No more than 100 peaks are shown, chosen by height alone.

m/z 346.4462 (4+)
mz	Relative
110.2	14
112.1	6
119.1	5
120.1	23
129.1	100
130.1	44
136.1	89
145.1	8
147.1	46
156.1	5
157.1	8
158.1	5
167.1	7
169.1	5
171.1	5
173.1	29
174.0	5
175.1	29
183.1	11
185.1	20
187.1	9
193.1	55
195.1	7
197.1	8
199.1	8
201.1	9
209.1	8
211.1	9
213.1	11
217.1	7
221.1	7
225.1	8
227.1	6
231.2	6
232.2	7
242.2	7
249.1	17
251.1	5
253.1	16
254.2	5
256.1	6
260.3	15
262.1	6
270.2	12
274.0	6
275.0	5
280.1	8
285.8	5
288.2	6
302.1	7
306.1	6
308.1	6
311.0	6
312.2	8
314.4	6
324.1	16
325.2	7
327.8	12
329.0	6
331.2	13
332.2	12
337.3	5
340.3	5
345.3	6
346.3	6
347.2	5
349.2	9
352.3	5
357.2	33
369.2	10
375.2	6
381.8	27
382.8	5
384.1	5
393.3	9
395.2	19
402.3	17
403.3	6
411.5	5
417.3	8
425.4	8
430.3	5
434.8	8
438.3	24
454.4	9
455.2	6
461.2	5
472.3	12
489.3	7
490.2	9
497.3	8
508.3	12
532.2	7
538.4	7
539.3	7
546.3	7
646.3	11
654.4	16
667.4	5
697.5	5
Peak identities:
129.1	y1-H2O
147.1	y1
260.3	y2
270.2	y5²⁺
327.8	y6²⁺
331.2	y3
402.3	y4
403.3	y4+i
497.3	b5-H2O
654.4	y6
Suggested sequence: LKTDGTIDHAALK [0.99]
Elemental formula: C60H103N17O20; Calculated monoisotopic mass: 1381.7565 Da; Precursor mass error: -0.6 ppm; Explained intensity: 20%; Backbone bonds with an ion: 6 of 12; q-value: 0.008; Residues whose order the peaks leave open: L1-I7

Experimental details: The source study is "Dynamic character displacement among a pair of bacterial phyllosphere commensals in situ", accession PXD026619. Organisms in this study: Rhizobium sp. Leaf68 and Sphingomonas sp. Leaf257. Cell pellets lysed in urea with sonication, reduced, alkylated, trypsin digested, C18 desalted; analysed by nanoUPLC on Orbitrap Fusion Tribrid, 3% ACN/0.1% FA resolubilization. Protease used: trypsin. The mass spectrometer used was Orbitrap Fusion, with HCD as the fragmentation method. Fragments were measured at unit resolution, so match them within 0.5 m/z.